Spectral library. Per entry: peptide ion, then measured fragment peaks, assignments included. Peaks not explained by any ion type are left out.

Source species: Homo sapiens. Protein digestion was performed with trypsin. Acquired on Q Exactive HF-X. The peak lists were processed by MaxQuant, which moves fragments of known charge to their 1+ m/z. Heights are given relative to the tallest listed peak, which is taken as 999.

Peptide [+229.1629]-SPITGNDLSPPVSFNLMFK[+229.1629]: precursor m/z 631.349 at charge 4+
[104.053] 119 [immonium M]
[120.081] 429 [immonium F]
[157.097] 93 [internal SP-CO]
[185.092] 74 [internal SP]
[195.113] 82 [internal PP]
[201.123] 61 [internal LS]
[230.170] 324 [cleaved tag]
[284.160] 66 [internal PVS]
[287.098] 77 [internal GND]
[294.181] 205 [internal PPV]
[317.202] 172 [b1]
[376.275] 557 [y1]
[381.213] 168 [internal SPPV]
[388.146] 150 [internal TGND]
[499.344] 158 [a3]
[523.344] 999 [y2]
[527.339] 503 [b3]
[628.387] 282 [b4]
[642.324] 192 [internal PPVSFN]
[654.385] 530 [y3]
[685.409] 121 [b5]
[767.469] 106 [y4]
[799.454] 64 [b6]
[881.512] 102 [y5]
[914.478] 730 [b7]
[1027.569] 134 [b8]
[1096.580] 114 [b9-H2O]
[1114.598] 341 [b9]
[1408.786] 313 [y10]
Certainty: 0.99

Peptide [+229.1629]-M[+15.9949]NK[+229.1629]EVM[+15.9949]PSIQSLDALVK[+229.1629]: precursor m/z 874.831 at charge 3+
[230.170] 829 [cleaved tag]
[376.276] 999 [y1]
[475.344] 480 [y2]
[588.428] 305 [y3]
[659.465] 542 [y4]
[774.494] 355 [y5]
[913.550] 298 [b4-CH4SO]
[974.609] 379 [y7]
[1012.619] 339 [b5-CH4SO]
[1048.622] 210 [a5]
[1076.618] 234 [b5]
[1102.668] 199 [y8]
[1159.656] 596 [b6-CH4SO]
[1343.740] 326 [b8-CH4SO]
[1584.885] 200 [b10-CH4SO]
[1900.023] 227 [b13-CH4SO]
Certainty: 0.99

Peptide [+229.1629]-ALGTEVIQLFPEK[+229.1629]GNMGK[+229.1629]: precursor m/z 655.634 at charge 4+
[101.071] 83 [immonium Q]
[102.055] 50 [immonium E]
[120.081] 217 [immonium F]
[230.170] 311 [cleaved tag]
[242.150] 108 [internal IQ]
[376.275] 149 [y1]
[433.297] 114 [y2]
[554.351] 63 [b4-H2O]
[572.360] 66 [b4]
[673.408] 53 [a5]
[683.392] 64 [y14^3]
[701.403] 615 [b5]
[800.472] 568 [b6]
[913.556] 173 [b7]
[1041.614] 86 [b8]
[1092.659] 110 [y6]
[1221.703] 50 [y7]
[1318.754] 999 [y8]
[1465.823] 358 [y9]
[1578.907] 135 [y10]
[1689.937] 58 [y11-NH3]
[1706.967] 75 [y11]
[2619.528] 66 [prec]
Certainty: 0.99

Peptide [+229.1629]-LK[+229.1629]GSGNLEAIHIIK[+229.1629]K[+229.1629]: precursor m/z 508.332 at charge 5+
[102.055] 79 [immonium E]
[110.071] 397 [immonium H]
[223.155] 107 [internal IH-CO]
[230.170] 226 [cleaved tag]
[251.150] 88 [internal IH]
[343.253] 52 [b1]
[376.275] 120 [y1]
[733.533] 85 [y2]
[846.617] 574 [y3]
[901.587] 102 [b5]
[959.702] 781 [y4]
[1096.760] 999 [y5]
[1100.719] 202 [a7]
[1128.714] 418 [b7]
[1209.844] 126 [y6]
[1229.761] 138 [a8]
[1257.757] 993 [b8]
[1280.881] 133 [y7]
[1300.800] 59 [a9]
[1328.794] 751 [b9]
[1409.926] 53 [y8]
[1441.879] 120 [b10]
Certainty: 0.99